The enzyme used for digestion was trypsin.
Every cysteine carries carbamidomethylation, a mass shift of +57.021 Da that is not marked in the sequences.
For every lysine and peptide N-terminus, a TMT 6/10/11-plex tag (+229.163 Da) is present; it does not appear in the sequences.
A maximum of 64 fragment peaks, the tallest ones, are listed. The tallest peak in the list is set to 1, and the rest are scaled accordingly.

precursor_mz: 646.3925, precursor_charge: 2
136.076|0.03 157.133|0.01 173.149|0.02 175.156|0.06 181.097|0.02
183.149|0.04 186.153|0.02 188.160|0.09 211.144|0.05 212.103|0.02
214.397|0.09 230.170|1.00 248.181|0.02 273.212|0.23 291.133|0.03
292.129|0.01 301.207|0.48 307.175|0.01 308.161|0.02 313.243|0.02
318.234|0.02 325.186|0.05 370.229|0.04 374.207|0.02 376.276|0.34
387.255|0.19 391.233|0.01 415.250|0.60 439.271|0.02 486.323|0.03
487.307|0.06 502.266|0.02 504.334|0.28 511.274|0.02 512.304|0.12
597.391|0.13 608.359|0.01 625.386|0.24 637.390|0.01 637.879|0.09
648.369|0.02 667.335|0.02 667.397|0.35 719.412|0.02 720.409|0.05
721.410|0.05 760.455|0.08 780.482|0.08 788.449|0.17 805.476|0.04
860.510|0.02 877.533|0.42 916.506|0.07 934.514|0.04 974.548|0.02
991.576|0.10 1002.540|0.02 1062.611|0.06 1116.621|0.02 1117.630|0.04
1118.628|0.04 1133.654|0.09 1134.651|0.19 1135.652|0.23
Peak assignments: 136.08 imm. Y | 183.15 int PL-CO | 211.14 int PL | 212.10 int NP | 230.17 tag ion | 273.21 a1 | 292.13 int YQ | 301.21 b1 | 325.19 int NPL | 374.21 int PLY | 376.28 y1 | 387.26 a2 | 415.25 b2 | 439.27 y5^2+ | 486.32 y2-H2O | 487.31 y2-NH3 | 502.27 int PLYQ | 504.33 y2 | 512.30 b3 | 597.39 a4 | 608.36 b4-NH3 | 625.39 b4 | 637.39 precursor-H2O^2+ | 637.88 precursor-NH3^2+ | 667.40 y3 | 760.46 a5 | 780.48 y4 | 788.45 b5 | 860.51 y5-NH3 | 877.53 y5 | 916.51 b6 | 974.55 y6-NH3 | 991.58 y6
Candidates, best first:
* ANPLYQK	99%
Formula: C54[13C]8H100N12[15N]2O15
Precursor mass error: +0.2 ppm
Bond coverage: 6 of 6
Observed mass: 1290.770 Da
Residues the ladder does not order: none